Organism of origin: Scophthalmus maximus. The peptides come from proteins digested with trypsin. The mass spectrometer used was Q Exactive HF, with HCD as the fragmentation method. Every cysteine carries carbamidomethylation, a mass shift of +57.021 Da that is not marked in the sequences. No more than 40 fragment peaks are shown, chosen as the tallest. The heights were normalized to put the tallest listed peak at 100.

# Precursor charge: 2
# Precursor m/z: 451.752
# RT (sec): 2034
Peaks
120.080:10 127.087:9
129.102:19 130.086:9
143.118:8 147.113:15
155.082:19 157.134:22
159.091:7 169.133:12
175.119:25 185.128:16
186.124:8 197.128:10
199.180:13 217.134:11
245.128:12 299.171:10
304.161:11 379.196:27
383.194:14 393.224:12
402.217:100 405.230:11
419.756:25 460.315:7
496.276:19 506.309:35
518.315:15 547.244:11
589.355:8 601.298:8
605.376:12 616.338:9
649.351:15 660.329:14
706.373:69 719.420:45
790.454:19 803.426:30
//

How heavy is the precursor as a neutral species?
It comes to 901.489 Da, via (m/z − 1.00728) × 2.

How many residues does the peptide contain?
The peptide is 8 residues long.

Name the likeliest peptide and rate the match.
VPGMLVMR
Chance of being right: 99%
Alternatives: nothing close

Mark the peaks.
402.217 y7++ | 706.373 y6+ | 803.426 y7+ | 175.119 y1+ | 518.315 y4+ | 649.351 y5+ | 169.133 a2+ | 405.230 y3+ | 197.128 b2+
Probable second peptide in the scan: LANVLFAR (2+), giving 185.128 b2+ | 299.171 b3+ | 393.224 y3+ | 506.309 y4+ | 605.376 y5+ | 719.420 y6+ | 790.454 y7+